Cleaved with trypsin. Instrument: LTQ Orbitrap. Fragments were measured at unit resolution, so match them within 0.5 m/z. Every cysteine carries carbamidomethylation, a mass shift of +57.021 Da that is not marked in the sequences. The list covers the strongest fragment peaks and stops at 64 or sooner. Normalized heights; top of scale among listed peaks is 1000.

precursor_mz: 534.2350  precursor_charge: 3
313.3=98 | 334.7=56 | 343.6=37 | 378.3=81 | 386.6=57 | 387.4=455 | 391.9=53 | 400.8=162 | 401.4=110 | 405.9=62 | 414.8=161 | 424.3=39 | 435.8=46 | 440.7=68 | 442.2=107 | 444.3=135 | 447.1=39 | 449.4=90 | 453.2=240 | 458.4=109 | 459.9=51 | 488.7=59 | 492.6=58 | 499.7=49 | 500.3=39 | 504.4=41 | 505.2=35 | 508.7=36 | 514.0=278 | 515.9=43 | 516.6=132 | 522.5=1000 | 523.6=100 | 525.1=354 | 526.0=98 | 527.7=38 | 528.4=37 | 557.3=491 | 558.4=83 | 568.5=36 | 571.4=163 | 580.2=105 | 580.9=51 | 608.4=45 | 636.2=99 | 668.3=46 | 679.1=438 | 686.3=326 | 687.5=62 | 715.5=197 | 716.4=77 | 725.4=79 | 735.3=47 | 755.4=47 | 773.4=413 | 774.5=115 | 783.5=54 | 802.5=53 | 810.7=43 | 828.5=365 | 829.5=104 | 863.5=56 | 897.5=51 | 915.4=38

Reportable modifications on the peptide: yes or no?
Yes. To report: a heavy SILAC label on K13.

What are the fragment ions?
m/z 313.3: y(2)
m/z 442.2: y(3)
m/z 557.3: y(4)
m/z 686.3: y(5)
m/z 773.4: y(6)
m/z 387.4: y(6)++
m/z 608.4: b(5)
m/z 828.5: b(7)
m/z 414.8: b(7)++
m/z 915.4: b(8)
m/z 458.4: b(8)++
m/z 668.3: y(5)-H2O
m/z 378.3: y(6)-H2O++
m/z 449.4: b(8)-H2O++
m/z 514.0: b(9)-H2O++
m/z 571.4: b(10)-H2O++
m/z 558.4: y(4) isotope
m/z 774.5: y(6) isotope
m/z 829.5: b(7) isotope

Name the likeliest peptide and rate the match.
* IIHEDGYSEDECK[Label:13C(6)]	99%